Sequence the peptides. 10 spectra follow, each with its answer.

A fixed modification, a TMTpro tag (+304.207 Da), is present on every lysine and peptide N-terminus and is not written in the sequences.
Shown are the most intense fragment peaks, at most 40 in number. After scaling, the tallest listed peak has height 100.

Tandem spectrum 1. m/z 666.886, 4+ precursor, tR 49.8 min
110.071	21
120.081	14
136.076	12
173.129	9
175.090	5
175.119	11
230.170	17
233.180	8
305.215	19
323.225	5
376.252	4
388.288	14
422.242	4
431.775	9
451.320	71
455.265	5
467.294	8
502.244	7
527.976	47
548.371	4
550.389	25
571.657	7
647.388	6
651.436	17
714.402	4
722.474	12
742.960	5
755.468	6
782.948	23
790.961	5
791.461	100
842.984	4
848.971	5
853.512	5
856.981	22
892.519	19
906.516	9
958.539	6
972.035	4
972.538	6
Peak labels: 451.32 (y1+ +K), 550.39 (y2+ +V), 651.44 (y3+ +T), 722.47 (y4+ +A), 853.51 (y5+ +M), 791.46 (b13++), 527.98 (b13+++), 856.98 (b14++ +M), 571.66 (b14+++), 906.52 (b15++ +V), 972.04 (b16++ +M), 647.39 (b10-NH3++), 782.95 (b13-NH3++), 305.22 (tag ion), 972.54 (b16++ 13C)
Suggested sequence: GRLNRLPAAGVGDMVMATVK
Est. probability: 0.90
Other candidates: n/a
Chemical formula: C103[13C]14H204N30[15N]4O31S2
Protein's organism: Homo sapiens
Order not fixed by the main ion series: G1-D13

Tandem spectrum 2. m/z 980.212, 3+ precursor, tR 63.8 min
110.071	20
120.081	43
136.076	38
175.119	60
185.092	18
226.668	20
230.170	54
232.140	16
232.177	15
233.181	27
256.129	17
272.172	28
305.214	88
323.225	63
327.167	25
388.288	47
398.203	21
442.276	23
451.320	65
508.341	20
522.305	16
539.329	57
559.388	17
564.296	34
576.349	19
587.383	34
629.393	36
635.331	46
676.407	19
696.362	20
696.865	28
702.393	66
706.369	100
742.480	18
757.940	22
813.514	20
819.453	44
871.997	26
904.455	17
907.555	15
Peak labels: 451.32 (y1+ +K), 508.34 (y2+ +G), 576.35 (b5++), 676.41 (b7++ +VT), 757.94 (b8++ +Y), 872.00 (b10++ +VE), 136.08 (imm. Y), 305.21 (tag ion)
Suggested sequence: EKVGEVTYVELLM(ox)DAEGK
Est. probability: 0.90
Other candidates: n/a
Chemical formula: C112[13C]21H219N23[15N]6O41S
Protein's organism: Homo sapiens
Order not fixed by the main ion series: E1-E5, V6-T7, V9-E10, L11-E16

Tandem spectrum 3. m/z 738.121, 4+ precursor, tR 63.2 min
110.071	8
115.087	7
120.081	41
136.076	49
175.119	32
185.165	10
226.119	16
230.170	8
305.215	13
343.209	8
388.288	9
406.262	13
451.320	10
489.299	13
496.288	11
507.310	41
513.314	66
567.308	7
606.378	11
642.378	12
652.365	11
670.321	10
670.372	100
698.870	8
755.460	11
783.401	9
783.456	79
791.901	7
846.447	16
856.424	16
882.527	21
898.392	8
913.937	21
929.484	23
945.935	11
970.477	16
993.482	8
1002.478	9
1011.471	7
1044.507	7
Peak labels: 175.12 (y1+ +R), 513.31 (y4+ +PQI), 846.45 (y7+ +GFE), 993.48 (y8+ +M(ox)), 406.26 (b1+ +T), 507.31 (b2+ +T), 670.37 (b3+ +Y), 783.46 (b4+ +L), 882.53 (b5+ +V), 496.29 (y4-NH3+), 929.48 (y8-CH4SO+), 1044.51 (y9-CH4SO+), 489.30 (b2-H2O+), 652.37 (b3-H2O+), 856.42 (b12-NH3++), 970.48 (b14-NH3++), 642.38 (a3+), 755.46 (a4+), 226.12 (PQ internal), 120.08 (imm. F), 136.08 (imm. Y), 305.22 (tag ion)
Suggested sequence: TTYLVLDEADRM(ox)LDM(ox)GFEPQIR
Est. probability: 0.90
Other candidates: n/a
Chemical formula: C122[13C]7H206N30[15N]2O42S2
Protein's organism: Homo sapiens
Order not fixed by the main ion series: L6-D14, G16-E18, P19-I21

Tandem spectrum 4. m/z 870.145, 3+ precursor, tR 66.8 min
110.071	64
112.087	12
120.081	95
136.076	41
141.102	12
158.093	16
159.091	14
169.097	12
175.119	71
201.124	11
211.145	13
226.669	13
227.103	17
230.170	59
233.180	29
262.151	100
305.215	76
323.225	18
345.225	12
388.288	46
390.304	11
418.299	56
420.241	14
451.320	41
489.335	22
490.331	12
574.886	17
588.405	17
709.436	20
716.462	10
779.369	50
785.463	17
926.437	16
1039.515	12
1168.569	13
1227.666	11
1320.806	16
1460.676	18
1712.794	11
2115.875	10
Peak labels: 175.12 (y1+ +R), 262.15 (y2+ +S), 779.37 (y7+), 926.44 (y8+ +F), 1039.52 (y9+ +L), 1168.57 (y10+ +E), 1460.68 (y12+ +YE), 418.30 (b1+ +L), 489.34 (b2+ +A), 588.41 (b3+ +V), 716.46 (b4+ +Q), 574.89 (b5++ +K), 785.46 (b8++ +YEE), 158.09 (y1-NH3+), 390.30 (a1+), 141.10 (PA-CO internal), 169.10 (PA internal), 112.09 (imm. R-NH3), 120.08 (imm. F), 136.08 (imm. Y), 305.22 (tag ion)
Suggested sequence: LAVQKYEELFPAFSDSR
Est. probability: 0.99
Other candidates: n/a
Chemical formula: C108[13C]14H188N24[15N]4O34
Protein's organism: Homo sapiens
Order not fixed by the main ion series: Y6-E7, P11-D15

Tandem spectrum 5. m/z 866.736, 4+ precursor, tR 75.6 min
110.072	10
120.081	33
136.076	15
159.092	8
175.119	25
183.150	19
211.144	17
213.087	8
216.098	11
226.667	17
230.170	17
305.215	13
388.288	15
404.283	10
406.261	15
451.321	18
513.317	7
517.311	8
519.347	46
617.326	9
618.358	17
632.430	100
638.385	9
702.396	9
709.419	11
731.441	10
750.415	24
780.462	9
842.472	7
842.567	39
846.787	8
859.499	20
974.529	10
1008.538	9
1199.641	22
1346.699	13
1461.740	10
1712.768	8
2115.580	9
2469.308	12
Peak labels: 175.12 (y1+ +R), 517.31 (y5+), 618.36 (y6+ +T), 731.44 (y7+ +L), 859.50 (y8+ +Q), 974.53 (y9+ +D), 1199.64 (y11+ +PQ), 1346.70 (y12+ +F), 1461.74 (y13+ +D), 406.26 (b1+ +T), 519.35 (b2+ +I), 632.43 (b3+ +I), 842.57 (b5+ +PL), 842.47 (y8-NH3+), 183.15 (IP-CO internal), 211.14 (IP internal), 216.10 (SQ internal), 120.08 (imm. F), 305.22 (tag ion)
Suggested sequence: TIIPLISQCTPKVDFPQDQLTALTGR
Est. probability: 0.99
Other candidates: n/a
Chemical formula: C143[13C]14H261N35[15N]4O45S
Protein's organism: Homo sapiens
Order not fixed by the main ion series: P4-L5, I6-V13, P16-Q17, A22-G25

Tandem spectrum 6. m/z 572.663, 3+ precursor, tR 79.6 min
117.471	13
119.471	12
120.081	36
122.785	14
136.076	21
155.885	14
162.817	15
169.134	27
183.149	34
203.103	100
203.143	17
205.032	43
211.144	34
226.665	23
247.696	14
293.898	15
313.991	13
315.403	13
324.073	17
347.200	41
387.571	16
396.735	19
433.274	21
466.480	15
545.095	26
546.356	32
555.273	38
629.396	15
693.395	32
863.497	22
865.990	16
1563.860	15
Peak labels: 203.10 (y2+ +PS), 433.27 (b1+ +Q), 546.36 (b2+ +L), 693.40 (b3+ +M(ox)), 863.50 (b5+ +VA), 629.40 (b3-CH4SO+)
Suggested sequence: QLM(ox)VAMPLLPVPS
Est. probability: 0.90
Other candidates: n/a
Chemical formula: C72[13C]7H135N15[15N]2O20S2
Protein's organism: Homo sapiens
Order not fixed by the main ion series: V4-A5, M6-V11, P12-S13

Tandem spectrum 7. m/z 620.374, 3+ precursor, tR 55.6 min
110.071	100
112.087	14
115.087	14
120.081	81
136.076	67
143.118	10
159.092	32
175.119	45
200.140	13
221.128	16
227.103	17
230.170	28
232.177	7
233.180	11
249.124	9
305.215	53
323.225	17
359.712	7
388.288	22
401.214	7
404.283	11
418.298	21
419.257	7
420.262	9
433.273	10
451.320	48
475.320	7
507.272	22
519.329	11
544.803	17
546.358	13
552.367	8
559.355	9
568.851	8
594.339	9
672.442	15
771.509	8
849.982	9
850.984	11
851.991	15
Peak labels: 559.36 (y5+), 672.44 (y6+ +L), 771.51 (y7+ +V), 359.71 (b3++ +RQE), 544.80 (b6++ +LEQ), 594.34 (b7++ +V), 112.09 (imm. R-NH3), 305.22 (tag ion)
Suggested sequence: RQELEQVLGIRLT
Est. probability: 0.85
Other candidates: n/a
Chemical formula: C75[13C]7H144N22[15N]2O24
Protein's organism: Homo sapiens
Order not fixed by the main ion series: R1-E3, L4-Q6, G9-T13

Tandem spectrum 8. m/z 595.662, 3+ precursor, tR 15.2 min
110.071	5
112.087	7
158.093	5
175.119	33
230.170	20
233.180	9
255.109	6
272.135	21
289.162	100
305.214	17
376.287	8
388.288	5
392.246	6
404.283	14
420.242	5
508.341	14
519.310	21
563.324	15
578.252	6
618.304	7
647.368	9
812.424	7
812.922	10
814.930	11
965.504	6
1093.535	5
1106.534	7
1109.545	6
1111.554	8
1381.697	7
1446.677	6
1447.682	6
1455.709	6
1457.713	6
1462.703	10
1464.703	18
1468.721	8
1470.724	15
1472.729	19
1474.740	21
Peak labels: 175.12 (y1+ +R), 289.16 (y2+ +N), 578.25 (y5+ +SSD), 1381.70 (y10+), 404.28 (b1+ +V), 519.31 (b2+ +D), 647.37 (b3+ +Q), 158.09 (y1-NH3+), 272.14 (y2-NH3+), 376.29 (a1+), 112.09 (imm. R-NH3), 305.21 (tag ion)
Suggested sequence: VDQAGKSSDNR
Est. probability: 0.99
Other candidates: n/a
Chemical formula: C61[13C]14H127N19[15N]4O26
Protein's organism: Homo sapiens
Order not fixed by the main ion series: A4-K6, S7-D9

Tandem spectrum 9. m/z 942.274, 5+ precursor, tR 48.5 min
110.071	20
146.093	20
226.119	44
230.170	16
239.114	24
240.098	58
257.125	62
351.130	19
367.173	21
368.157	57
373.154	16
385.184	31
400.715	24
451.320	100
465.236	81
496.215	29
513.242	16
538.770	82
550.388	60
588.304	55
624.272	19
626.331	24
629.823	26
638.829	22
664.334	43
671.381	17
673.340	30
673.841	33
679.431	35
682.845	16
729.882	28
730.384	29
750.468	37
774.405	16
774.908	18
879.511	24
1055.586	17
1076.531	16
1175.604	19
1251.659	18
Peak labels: 451.32 (y1+ +K), 550.39 (y2+ +V), 679.43 (y3+ +E), 750.47 (y4+ +A), 879.51 (y5+ +E), 1251.66 (y8+ +PQM(ox)), 626.33 (y8++), 671.38 (b3+ +TQH), 400.72 (b4++ +E), 465.24 (b5++ +E), 1076.53 (b6+ +F), 538.77 (b6++), 1175.60 (b7+ +V), 588.30 (b7++), 638.83 (b8++ +T), 774.41 (b11++ +SLA), 682.85 (y9-H2O++), 629.82 (b8-H2O++), 673.34 (b9-H2O++), 729.88 (b10-H2O++), 226.12 (PQ internal), 257.13 (QQ internal), 373.15 (PQM(ox) internal), 385.18 (QQQ internal), 513.24 (QQQQ internal), 110.07 (imm. H), 673.84 (b9-H2O++ 13C), 730.38 (b10-H2O++ 13C), 774.91 (b11++ 13C)
Suggested sequence: TQHEEFVTSLAQQQQQQQQQQQQLQMPQM(ox)EAEVK
Est. probability: 0.90
Other candidates: n/a
Chemical formula: C186[13C]14H322N54[15N]4O68S2
Protein's organism: Homo sapiens
Order not fixed by the main ion series: T1-H3, S9-A11, Q12-M26, P27-M29

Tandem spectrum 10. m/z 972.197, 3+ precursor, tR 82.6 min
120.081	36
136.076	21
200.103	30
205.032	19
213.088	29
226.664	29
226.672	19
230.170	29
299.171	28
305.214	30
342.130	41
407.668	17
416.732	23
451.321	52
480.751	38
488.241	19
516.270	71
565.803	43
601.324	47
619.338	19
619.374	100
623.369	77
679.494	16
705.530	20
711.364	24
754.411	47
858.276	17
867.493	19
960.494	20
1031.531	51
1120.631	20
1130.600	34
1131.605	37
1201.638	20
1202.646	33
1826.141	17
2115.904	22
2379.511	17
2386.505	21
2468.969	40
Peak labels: 451.32 (y1+ +K), 623.37 (y3+ +GD), 619.37 (b3+ +SIN), 960.49 (b6+ +PDE), 1031.53 (b7+ +A), 1130.60 (b8+ +V), 1201.64 (b9+ +A), 200.10 (GAA internal), 299.17 (AVQ internal), 342.13 (PDE internal), 136.08 (imm. Y), 305.21 (tag ion), 1131.61 (b8+ 13C)
Suggested sequence: SINPDEAVAYGAAVQAAVLM(ox)GDK
Est. probability: 0.90
Other candidates: n/a
Chemical formula: C115[13C]14H210N28[15N]4O41S
Protein's organism: Homo sapiens
Order not fixed by the main ion series: S1-N3, P4-E6, Y10-M20, G21-D22

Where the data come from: The material is from Homo sapiens. Conditions of this sample: strain: LNCaP; material: nuclear lysate. Protease used: trypsin. Instrument: Orbitrap Exploris 480 (fragmentation by HCD).